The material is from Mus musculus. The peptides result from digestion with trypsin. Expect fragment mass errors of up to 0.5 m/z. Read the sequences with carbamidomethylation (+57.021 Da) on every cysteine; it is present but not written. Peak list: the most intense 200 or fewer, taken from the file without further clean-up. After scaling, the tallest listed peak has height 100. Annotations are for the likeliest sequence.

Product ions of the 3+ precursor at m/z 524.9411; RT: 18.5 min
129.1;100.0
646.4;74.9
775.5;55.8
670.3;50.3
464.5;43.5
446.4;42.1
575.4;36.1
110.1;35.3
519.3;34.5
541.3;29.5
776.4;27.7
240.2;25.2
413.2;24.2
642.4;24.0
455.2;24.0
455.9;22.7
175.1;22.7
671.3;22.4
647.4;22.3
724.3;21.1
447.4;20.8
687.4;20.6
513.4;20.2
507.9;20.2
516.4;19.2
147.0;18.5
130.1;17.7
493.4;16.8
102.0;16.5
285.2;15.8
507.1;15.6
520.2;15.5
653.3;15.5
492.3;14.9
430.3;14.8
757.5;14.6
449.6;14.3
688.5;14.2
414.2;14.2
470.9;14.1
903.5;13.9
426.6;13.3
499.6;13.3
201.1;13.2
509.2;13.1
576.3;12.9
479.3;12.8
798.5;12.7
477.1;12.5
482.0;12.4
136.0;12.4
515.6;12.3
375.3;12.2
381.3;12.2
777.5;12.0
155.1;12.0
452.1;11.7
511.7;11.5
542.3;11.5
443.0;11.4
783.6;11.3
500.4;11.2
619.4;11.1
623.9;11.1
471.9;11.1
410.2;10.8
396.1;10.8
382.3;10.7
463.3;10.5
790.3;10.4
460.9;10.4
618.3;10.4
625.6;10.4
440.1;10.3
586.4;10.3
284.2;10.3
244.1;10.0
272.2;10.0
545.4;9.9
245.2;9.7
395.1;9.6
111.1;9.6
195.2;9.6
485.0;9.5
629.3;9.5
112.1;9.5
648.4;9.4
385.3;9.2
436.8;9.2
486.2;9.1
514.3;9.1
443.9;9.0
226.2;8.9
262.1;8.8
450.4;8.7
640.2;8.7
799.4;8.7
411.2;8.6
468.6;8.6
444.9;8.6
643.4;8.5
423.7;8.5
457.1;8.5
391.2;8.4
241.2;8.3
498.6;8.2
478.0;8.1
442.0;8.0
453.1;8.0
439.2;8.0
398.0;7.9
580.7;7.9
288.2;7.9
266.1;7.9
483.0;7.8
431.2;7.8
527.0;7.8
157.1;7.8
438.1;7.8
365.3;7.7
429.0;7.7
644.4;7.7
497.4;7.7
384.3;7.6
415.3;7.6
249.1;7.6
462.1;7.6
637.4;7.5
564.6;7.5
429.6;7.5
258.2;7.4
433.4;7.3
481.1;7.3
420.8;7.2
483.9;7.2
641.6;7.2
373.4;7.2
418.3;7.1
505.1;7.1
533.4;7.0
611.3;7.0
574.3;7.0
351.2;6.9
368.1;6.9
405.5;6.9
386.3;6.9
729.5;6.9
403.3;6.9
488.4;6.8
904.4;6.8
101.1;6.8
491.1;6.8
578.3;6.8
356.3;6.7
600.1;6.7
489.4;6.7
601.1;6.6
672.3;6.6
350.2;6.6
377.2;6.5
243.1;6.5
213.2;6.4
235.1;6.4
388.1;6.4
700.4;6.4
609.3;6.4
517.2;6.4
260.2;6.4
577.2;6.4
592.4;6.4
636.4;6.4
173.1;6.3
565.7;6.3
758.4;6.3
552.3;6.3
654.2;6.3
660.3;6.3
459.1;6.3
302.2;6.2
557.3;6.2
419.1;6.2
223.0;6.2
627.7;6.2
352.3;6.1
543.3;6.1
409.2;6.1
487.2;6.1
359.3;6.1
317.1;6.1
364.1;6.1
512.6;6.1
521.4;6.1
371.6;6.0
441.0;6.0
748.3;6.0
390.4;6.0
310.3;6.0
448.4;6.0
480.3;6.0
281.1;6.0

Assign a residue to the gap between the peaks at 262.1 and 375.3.
The residue matching the gap of 113.2 is leucine or isoleucine (L/I), residue mass 113.1.

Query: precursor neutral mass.
The expression (m/z − 1.00728) × 3 evaluates to 1571.801 Da.

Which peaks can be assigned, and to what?
mz,ion
129.1,a1
175.1,y1
244.1,y2-18
262.1,y2
285.2,b2
375.3,y3
413.2,b3
446.4,y4
464.5,b7^2
519.3,parent-18^3
541.3,b4
542.3,b4 M+1
575.4,y5
576.3,y5 M+1
646.4,y6
647.4,y6 M+1
653.3,b5-17
654.2,b5-17 M+1
670.3,b5
671.3,b5 M+1
775.5,y7
776.4,y7 M+1
798.5,b6
903.5,y8
904.4,y8 M+1

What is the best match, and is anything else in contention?
RQQQEKEAEALSR, probability 99%